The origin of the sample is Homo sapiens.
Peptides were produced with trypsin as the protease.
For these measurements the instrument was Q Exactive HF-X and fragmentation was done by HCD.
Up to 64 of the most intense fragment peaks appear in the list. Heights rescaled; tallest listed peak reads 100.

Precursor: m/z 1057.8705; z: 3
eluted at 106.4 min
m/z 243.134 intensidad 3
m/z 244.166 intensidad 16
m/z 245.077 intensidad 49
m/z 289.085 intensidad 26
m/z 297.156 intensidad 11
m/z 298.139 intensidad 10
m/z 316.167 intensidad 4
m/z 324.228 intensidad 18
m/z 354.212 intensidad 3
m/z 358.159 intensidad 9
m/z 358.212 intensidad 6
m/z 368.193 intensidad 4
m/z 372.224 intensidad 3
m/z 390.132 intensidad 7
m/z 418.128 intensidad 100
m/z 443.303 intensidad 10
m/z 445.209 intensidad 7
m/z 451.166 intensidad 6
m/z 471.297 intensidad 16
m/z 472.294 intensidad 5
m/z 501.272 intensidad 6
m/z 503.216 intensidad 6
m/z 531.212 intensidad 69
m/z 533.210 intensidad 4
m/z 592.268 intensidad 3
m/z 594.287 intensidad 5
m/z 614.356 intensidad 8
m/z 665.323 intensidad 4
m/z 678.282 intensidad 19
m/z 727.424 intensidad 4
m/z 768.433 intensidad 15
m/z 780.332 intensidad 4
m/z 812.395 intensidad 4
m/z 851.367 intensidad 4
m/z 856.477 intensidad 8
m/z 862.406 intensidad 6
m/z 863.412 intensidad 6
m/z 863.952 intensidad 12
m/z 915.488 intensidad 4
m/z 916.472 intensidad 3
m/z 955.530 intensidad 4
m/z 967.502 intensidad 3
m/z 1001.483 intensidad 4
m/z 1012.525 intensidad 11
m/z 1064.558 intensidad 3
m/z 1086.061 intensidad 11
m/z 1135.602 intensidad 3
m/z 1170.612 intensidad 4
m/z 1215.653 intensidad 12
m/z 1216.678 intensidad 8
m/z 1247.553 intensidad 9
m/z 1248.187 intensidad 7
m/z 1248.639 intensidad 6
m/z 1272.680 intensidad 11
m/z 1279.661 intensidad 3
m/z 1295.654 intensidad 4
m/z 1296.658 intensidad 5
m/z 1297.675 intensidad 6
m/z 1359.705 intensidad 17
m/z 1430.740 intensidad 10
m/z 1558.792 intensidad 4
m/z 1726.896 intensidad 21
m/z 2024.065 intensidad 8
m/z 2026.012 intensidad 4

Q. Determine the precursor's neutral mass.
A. From (m/z − 1.00728) × 3 we get 3170.590 Da.

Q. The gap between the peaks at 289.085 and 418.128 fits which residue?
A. Gap 129.043: glutamate (E), residue mass 129.043.

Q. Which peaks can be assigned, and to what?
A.
* 244.166 = y2
* 372.224 = y3
* 501.272 = y4
* 614.356 = y5
* 727.424 = y6
* 856.477 = y7
* 955.530 = y8
* 1215.653 = y10
* 1272.680 = y11
* 1359.705 = y12
* 1430.740 = y13
* 1558.792 = y14
* 1726.896 = y16
* 863.952 = y16(2+)
* 2024.065 = y19
* 1012.525 = y19(2+)
* 1086.061 = y20(2+)
* 289.085 = b2
* 418.128 = b3
* 531.212 = b4
* 678.282 = b5
* 1001.483 = b8
* 354.212 = y3-18
* 390.132 = a3
* 503.216 = a4
* 243.134 = int EL
* 245.077 = int DE
* 297.156 = int PAQ
* 298.139 = int PAE
* 316.167 = int FPA
* 324.228 = int PLI
* 358.159 = int DEL
* 358.212 = int LFP
* 368.193 = int PAQA
* 445.209 = int FPAE
* 471.297 = int LFPL
* 594.287 = int PAEPAQ

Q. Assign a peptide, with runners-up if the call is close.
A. (ac)-MDELFPLIFPAEPAQASGPYVEIIEQPK (prob. 0.99)